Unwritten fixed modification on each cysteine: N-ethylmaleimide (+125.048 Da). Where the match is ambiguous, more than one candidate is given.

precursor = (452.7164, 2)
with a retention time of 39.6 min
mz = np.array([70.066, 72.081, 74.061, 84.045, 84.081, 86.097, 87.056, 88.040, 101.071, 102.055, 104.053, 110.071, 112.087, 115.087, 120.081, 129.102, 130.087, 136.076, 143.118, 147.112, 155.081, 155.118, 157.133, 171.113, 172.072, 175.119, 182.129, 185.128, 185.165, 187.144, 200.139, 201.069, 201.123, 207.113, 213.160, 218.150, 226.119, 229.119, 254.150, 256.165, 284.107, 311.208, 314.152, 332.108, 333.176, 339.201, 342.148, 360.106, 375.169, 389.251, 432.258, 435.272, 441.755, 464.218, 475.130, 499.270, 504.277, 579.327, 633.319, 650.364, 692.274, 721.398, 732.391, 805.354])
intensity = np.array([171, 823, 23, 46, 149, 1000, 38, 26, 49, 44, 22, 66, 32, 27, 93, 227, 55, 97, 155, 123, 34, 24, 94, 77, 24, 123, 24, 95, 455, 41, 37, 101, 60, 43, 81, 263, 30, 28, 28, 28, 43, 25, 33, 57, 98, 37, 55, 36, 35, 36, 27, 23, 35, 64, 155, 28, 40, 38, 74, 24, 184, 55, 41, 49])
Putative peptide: VLCMDAK
Match confidence: almost certain, 99%
PTMs: only the fixed ones
Chemical formula: C38H65N9O12S2
Theoretical neutral mass: 903.4194 Da
Mass error: -1.3 ppm
Matched intensity: 65%
Cleavages seen: 6 of 6
Species: Rattus norvegicus
Precursor neutral mass: 903.418 Da
What each peak is:
86.10,Imm-L/I
72.08,Imm-V
185.17,a2
218.15,y2
129.10,y1-H2O
692.27,y5
475.13,int. CMD
84.08,Imm-K-NH3
147.11,y1
333.18,y3
213.16,b2
464.22,y4
201.12,y2-NH3
332.11,int. CM-CO
342.15,int. LC
130.09,y1-NH3
805.35,y6
200.14,y2-H2O
360.11,int. CM
314.15,int. LC-CO
88.04,Imm-D
104.05,Imm-M
Probable second peptide in the scan: LAAAFAVSR, charge 2, m/z 453.26; its peaks: y1 175.12, b2 185.13, b3 256.17, y4 432.26, y5 579.33, y6 650.36, y7 721.40

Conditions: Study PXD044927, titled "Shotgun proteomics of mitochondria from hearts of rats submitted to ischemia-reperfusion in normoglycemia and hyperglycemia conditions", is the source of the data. Species sampled: Rattus norvegicus. Sample details: material: cardiac mitochondria; treatment: ex vivo ischemia-reperfusion; medium: hyperglycemic Krebs-Henseleit buffer. Proteolysis was carried out with trypsin. Mass spectrometer: Q Exactive HF.